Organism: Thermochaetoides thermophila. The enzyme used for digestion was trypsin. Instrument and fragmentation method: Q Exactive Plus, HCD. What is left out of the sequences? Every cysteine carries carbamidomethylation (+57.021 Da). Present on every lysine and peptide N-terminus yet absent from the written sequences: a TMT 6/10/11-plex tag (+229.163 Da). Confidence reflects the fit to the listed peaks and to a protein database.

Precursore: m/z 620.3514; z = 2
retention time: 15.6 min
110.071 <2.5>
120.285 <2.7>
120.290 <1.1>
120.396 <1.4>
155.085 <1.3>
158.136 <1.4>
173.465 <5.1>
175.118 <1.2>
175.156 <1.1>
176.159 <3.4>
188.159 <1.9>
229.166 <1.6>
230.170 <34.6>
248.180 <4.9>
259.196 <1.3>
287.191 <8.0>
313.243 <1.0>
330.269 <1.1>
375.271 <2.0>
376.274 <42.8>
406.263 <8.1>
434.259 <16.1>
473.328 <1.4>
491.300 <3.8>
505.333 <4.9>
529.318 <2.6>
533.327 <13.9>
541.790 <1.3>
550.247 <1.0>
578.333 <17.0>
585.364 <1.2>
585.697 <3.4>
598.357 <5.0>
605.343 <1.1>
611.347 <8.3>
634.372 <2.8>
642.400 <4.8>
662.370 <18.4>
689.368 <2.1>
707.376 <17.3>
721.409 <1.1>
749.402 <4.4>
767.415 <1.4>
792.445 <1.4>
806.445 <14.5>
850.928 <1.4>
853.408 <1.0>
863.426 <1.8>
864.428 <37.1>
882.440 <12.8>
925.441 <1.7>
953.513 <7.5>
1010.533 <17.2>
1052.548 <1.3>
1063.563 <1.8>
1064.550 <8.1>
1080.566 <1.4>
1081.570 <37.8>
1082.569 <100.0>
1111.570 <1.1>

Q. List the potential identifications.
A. GFVESDK
Confidence in the match: 99%
Other candidates: -

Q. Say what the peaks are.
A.
y1 376.274
y2 491.300
y3 578.333
y4 707.376
y5 806.445
y6 953.513
b1 287.191
b2 434.259
b3 533.327
b4 662.370
b5 749.402
b6 864.428
y4-18 689.368
a1 259.196
a2 406.263
a3 505.333
a4 634.372
a5 721.409
parent-18^2 611.347
tag ion 230.170

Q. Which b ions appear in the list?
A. b1, b2, b3, b4, b5 and b6.

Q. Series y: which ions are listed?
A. y1, y2, y3, y4, y5 and y6.

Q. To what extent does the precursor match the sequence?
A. Compared with the calculated m/z (620.3529), the error amounts to -2.4 ppm.